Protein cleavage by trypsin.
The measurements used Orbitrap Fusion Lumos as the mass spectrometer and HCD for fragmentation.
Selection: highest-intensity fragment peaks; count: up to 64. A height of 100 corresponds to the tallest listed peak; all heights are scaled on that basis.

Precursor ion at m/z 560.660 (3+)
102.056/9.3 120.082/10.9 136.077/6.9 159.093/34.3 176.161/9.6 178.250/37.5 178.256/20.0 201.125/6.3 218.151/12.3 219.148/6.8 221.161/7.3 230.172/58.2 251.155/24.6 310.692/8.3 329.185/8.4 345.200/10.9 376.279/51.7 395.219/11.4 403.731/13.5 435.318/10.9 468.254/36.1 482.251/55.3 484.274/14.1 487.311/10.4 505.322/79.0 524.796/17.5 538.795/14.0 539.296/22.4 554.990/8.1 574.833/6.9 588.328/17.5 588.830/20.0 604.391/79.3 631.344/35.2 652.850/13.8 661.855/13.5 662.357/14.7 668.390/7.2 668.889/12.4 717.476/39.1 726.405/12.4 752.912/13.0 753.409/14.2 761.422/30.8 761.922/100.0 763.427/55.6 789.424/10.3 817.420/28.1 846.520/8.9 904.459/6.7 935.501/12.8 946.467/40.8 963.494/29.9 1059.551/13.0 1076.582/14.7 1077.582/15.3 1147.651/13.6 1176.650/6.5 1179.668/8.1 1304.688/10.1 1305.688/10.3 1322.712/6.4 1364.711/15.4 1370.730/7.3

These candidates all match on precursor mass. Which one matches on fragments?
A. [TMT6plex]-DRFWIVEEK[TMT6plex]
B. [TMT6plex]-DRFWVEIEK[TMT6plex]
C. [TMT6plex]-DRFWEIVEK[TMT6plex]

Option C: [TMT6plex]-DRFWEIVEK[TMT6plex]. Count of matched b and y ions: 10 for A, 10 for B and 16 for C.

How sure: very high, 99%
Explained peaks:
102.056	E immonium
120.082	F immonium
159.093	W immonium
230.172	intact tag
251.155	b2^2
345.200	b1
376.279	y1
482.251	b5^2
484.274	b2-17
487.311	y2-18
505.322	y2
538.795	b6^2
588.328	b7^2
588.830	b7^2 isotope
604.391	y3
631.344	b3-17
652.850	b8^2
668.390	y8^2
717.476	y4
817.420	b4-17
846.520	y5
935.501	a5
946.467	b5-17
963.494	b5
1059.551	b6-17
1076.582	b6
1077.582	b6 isotope
1179.668	y7
1304.688	b8
1305.688	b8 isotope